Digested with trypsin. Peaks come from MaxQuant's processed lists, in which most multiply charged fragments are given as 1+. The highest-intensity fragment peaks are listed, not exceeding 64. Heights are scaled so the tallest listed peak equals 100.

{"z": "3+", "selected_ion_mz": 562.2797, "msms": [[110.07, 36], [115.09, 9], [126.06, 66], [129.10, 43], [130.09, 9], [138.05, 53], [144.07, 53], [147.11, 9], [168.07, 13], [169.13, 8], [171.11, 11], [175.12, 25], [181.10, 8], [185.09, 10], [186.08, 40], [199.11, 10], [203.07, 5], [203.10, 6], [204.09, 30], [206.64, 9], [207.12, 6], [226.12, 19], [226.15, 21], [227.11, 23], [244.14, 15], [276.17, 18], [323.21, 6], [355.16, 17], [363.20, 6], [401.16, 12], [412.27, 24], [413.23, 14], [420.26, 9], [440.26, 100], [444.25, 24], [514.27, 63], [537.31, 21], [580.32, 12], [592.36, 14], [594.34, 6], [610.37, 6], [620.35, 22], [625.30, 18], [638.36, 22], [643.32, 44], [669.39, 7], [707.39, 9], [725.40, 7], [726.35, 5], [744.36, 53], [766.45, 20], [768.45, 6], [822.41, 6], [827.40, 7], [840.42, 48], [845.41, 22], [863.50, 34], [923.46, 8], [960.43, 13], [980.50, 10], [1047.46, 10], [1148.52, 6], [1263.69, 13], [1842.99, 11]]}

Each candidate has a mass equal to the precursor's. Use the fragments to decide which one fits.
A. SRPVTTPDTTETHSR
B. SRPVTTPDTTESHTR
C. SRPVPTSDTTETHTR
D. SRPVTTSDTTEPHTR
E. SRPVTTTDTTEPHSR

Option: C; peptide: SRPVPTSDTTETHTR.

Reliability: confident
Matched peaks: y1 +R at 175.12 | y2 +T at 276.17 | y3 +H at 413.23 | y3^2 at 207.12 | y4 +T at 514.27 | y5 +E at 643.32 | y6 +T at 744.36 | y7 +T at 845.41 | y8 +D at 960.43 | y9 +S at 1047.46 | y10 +T at 1148.52 | b2 +SR at 244.14 | b4 +PV at 440.26 | b5 +P at 537.31 | b6 +T at 638.36 | b7 +S at 725.40 | b7^2 at 363.20 | b8 +D at 840.42 | y5-18 at 625.30 | y6-18 at 726.35 | y7-18 at 827.40 | b2-17 at 227.11 | b6-18 at 620.35 | b7-18 at 707.39 | b8-18 at 822.41 | b9-18 at 923.46 | a4 at 412.27 | a6 at 610.37 | PT-28 internal at 171.11 | PT-18 internal at 181.10 | TT-18 internal at 185.09 | PT internal at 199.11 | SD internal at 203.07 | TT internal at 203.10 | PTSD internal at 401.16 | imm H at 110.07